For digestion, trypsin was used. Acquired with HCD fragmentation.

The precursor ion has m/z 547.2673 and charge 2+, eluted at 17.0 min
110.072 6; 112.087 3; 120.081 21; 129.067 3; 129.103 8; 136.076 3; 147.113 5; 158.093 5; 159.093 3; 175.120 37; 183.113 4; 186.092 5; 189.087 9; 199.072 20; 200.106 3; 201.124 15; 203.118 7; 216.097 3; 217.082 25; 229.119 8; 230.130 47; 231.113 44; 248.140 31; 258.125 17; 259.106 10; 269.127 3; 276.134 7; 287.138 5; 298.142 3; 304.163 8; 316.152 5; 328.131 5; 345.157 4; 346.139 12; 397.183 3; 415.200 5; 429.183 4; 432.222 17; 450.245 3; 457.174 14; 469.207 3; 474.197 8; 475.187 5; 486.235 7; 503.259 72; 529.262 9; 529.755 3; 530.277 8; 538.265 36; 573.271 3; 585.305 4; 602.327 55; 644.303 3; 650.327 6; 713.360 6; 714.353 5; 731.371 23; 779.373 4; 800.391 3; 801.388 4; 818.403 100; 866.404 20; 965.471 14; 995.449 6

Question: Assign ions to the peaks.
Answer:
* 175.120 = y(1)
* 304.163 = y(2)
* 432.222 = y(3)
* 503.259 = y(4)
* 602.327 = y(5)
* 731.371 = y(6)
* 818.403 = y(7)
* 965.471 = y(8)
* 276.134 = b(2)
* 158.093 = y(1)-17
* 287.138 = y(2)-17
* 486.235 = y(4)-17
* 585.305 = y(5)-17
* 713.360 = y(6)-18
* 800.391 = y(7)-18
* 258.125 = b(2)-18
* 259.106 = b(2)-17
* 345.157 = b(3)-18
* 346.139 = b(3)-17
* 474.197 = b(4)-18
* 475.187 = b(4)-17
* 573.271 = b(5)-18
* 644.303 = b(6)-18
* 248.140 = a(2)
* 538.265 = parent-18^2+
* 189.087 = int. SE-28
* 199.072 = int. SE-18
* 200.106 = int. AQ
* 201.124 = int. EV-28
* 217.082 = int. SE
* 229.119 = int. EV
* 298.142 = int. SEV-18
* 316.152 = int. SEV
* 112.087 = R-17 immonium
* 120.081 = F immonium

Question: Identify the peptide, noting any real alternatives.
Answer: QFSEVAQER (99%)

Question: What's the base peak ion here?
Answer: What appears at m/z 818.403 is y(7), namely the last 7 residues (SEVAQER), charge 1+.